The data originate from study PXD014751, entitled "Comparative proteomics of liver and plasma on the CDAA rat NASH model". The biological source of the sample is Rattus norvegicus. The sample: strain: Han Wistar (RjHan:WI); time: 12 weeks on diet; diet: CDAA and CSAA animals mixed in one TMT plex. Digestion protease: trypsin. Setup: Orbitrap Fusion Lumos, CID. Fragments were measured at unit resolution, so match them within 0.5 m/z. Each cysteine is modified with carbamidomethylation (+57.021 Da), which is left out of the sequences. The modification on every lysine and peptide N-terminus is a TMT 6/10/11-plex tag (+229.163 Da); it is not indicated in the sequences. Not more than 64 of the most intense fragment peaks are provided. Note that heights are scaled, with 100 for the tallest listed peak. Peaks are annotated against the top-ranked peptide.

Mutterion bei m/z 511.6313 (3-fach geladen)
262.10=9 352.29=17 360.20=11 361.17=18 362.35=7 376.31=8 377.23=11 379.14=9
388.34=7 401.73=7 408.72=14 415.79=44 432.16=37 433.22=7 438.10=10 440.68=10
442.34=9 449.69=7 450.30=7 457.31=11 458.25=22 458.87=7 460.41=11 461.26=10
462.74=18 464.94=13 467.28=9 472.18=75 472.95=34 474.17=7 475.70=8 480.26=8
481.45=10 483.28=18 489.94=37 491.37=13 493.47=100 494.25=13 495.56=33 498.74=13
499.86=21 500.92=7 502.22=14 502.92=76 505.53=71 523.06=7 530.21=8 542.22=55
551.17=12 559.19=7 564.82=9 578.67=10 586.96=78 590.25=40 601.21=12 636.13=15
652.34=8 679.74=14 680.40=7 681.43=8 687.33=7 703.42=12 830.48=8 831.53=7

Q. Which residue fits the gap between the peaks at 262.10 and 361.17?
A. The gap comes to 99.07. The residue that fits is valine (V), residue mass 99.07.

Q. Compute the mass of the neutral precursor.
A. 1531.872 Da, where the mass equals 3 times (m/z − 1.00728).

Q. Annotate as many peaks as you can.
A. y2 at 262.10, y3 at 361.17, y4 at 432.16, y6 at 590.25, y7 at 703.42, y7++ at 352.29, y8++ at 408.72, b6 at 830.48, b6++ at 415.79, b7++ at 472.18, b9++ at 551.17, b10++ at 586.96, b12++ at 679.74, b9-H2O++ at 542.22, prec-H2O+++ at 505.53, y4 isotope at 433.22

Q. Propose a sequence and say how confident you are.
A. ETSIGILSAAVSR 0.99

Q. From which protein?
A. N-fatty-acyl-amino acid synthase/hydrolase PM20D1 (Pm20d1, A6IC31), residues 265 to 277.

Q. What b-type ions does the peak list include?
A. b6, b7, b9, b10 and b12.